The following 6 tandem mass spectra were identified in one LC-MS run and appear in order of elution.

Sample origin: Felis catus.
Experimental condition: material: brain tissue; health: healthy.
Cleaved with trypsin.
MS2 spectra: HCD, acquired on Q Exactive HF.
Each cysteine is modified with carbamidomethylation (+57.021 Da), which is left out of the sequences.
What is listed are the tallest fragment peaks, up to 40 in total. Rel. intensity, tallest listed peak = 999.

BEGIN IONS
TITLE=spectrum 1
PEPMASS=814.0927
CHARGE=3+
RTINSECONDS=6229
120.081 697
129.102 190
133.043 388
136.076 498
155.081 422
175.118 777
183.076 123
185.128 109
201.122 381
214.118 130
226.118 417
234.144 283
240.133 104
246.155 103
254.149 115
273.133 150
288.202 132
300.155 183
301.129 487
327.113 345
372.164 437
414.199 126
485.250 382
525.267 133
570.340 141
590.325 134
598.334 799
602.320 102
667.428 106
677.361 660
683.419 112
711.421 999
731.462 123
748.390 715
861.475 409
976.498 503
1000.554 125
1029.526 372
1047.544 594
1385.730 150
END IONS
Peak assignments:
m/z 133.043: imm. C(cam)
m/z 136.076: imm. Y
m/z 155.081: internal PG
m/z 175.118: y1+
m/z 185.128: internal AL
m/z 201.122: internal SL
m/z 226.118: internal PGA
m/z 246.155: y2+
m/z 273.133: a2+
m/z 300.155: internal LAD
m/z 301.129: b2+
m/z 372.164: b3+
m/z 485.250: b4+
m/z 525.267: internal PGALAD
m/z 570.340: a5+
m/z 590.325: y6+
m/z 598.334: b5+
m/z 677.361: y7+
m/z 683.419: a6+
m/z 711.421: b6+
m/z 748.390: y8+
m/z 861.475: y9+
m/z 976.498: y10+
m/z 1029.526: y11-H2O+
m/z 1047.544: y11+
m/z 1385.730: y15+
Sequence: YHALLIPSCPGALADLASSGSLAR
Estimated probability: 99%
Lower-ranked matches: -

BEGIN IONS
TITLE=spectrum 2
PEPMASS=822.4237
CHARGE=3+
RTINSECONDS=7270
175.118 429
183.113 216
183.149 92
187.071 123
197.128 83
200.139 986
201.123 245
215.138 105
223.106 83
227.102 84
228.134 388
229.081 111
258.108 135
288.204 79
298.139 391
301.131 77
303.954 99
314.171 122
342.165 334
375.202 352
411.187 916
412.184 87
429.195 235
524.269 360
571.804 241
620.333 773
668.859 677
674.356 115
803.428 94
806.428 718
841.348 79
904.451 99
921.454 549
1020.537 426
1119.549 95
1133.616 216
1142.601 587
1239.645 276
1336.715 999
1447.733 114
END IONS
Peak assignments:
m/z 175.118: y1+
m/z 200.139: a2+
m/z 228.134: b2+
m/z 288.204: y2+
m/z 375.202: b3+
m/z 806.428: y6+
m/z 921.454: y7+
m/z 1020.537: y8+
m/z 1119.549: y18++
m/z 1133.616: y9+
Sequence: NIFVYHEDGKEIVDWFNALR
Estimated probability: 90%
Lower-ranked matches: -

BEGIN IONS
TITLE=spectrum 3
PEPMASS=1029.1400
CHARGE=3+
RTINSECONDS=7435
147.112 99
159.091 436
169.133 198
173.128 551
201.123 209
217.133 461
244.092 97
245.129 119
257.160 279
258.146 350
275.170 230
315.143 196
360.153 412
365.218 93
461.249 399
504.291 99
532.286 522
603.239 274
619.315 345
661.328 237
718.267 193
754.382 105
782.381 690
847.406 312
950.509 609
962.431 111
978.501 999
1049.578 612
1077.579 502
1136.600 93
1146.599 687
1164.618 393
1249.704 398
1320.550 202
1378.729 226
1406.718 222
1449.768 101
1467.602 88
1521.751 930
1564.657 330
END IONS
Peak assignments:
m/z 147.112: y1+
m/z 159.091: imm. W
m/z 173.128: internal SI-CO
m/z 201.123: internal SI
m/z 217.133: internal PF-CO
m/z 244.092: internal DQ
m/z 245.129: internal PF
m/z 257.160: y2-H2O+
m/z 258.146: y2-NH3+
m/z 275.170: y2+
m/z 315.143: internal WQ
m/z 360.153: internal DPF
m/z 461.249: y3+
m/z 504.291: b4+
m/z 532.286: y4+
m/z 603.239: internal PFDQD
m/z 619.315: b5+
m/z 661.328: y5+
m/z 718.267: internal PFDQDD
m/z 754.382: a6+
m/z 782.381: b6+
m/z 847.406: y6+
m/z 950.509: a8+
m/z 962.431: y7+
m/z 978.501: b8+
m/z 1049.578: a9+
m/z 1077.579: b9+
m/z 1146.599: b10-H2O+
m/z 1320.550: y10+
m/z 1378.729: a12+
m/z 1406.718: b12+
m/z 1467.602: y11+
m/z 1521.751: b13+
m/z 1564.657: y12+
Sequence: SFIRDYPVVSIEDPFDQDDWEAWQK
Estimated probability: 99%
Lower-ranked matches: -

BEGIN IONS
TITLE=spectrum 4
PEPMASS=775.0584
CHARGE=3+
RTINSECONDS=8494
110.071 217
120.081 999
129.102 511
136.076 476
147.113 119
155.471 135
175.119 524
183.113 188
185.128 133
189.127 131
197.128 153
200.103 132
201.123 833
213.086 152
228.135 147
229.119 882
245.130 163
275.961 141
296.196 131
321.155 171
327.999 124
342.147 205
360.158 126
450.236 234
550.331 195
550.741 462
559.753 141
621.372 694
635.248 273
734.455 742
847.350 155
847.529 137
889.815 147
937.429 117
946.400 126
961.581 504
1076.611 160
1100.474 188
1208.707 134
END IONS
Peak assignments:
m/z 110.071: imm. H
m/z 136.076: imm. Y
m/z 175.119: y1+
m/z 185.128: internal LA
m/z 213.086: internal PD
m/z 228.135: internal LN
m/z 245.130: internal ML
m/z 321.155: y2-NH3+
m/z 550.331: y4+
m/z 550.741: b11-H2O++
m/z 621.372: y5+
m/z 635.248: b6+
m/z 734.455: y6+
m/z 847.529: y7+
m/z 946.400: b9+
m/z 961.581: y8+
m/z 1100.474: b11-H2O+
Sequence: TSGHDHPDVATMLNILALVYR
Estimated probability: 90%
Lower-ranked matches: -

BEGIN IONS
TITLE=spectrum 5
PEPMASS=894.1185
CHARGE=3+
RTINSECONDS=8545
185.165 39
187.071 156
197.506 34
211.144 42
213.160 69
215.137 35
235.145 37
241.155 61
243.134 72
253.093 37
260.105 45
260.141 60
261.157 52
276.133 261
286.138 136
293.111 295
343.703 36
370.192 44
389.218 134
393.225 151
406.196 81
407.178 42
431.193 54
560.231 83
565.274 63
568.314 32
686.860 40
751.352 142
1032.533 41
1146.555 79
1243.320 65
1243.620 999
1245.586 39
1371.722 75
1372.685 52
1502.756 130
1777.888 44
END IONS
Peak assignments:
m/z 185.165: internal LV-CO
m/z 187.071: b2+
m/z 213.160: internal LV
m/z 215.137: internal EL-CO
m/z 243.134: internal EL
m/z 260.105: internal QM
m/z 260.141: internal MK
m/z 261.157: internal IF
m/z 276.133: internal FQ
m/z 286.138: b3+
m/z 293.111: internal YE
m/z 389.218: internal IFQ
m/z 393.225: y3+
m/z 406.196: internal YEL
m/z 407.178: internal FQM
m/z 431.193: b4-H2O+
m/z 560.231: b5-H2O+
m/z 565.274: y5+
m/z 751.352: y6+
m/z 1032.533: y9+
m/z 1243.620: y12+
m/z 1371.722: y13+
m/z 1502.756: y14+
m/z 1777.888: y16+
Sequence: EGVYELVIFQMKPGGPALWGDAFR
Estimated probability: 90%
Lower-ranked matches: -

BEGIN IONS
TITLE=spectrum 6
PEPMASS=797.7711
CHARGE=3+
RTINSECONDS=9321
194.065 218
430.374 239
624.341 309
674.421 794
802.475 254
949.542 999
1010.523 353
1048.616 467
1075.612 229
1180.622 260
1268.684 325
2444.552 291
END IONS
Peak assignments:
m/z 624.341: b6+
m/z 674.421: y6+
m/z 802.475: y7+
m/z 949.542: y8+
m/z 1010.523: b10+
m/z 1048.616: y9+
m/z 1180.622: b12+
m/z 1268.684: y11+
Sequence: LRDPAAVASELGYVFQAITLTR
Estimated probability: 90%
Lower-ranked matches: -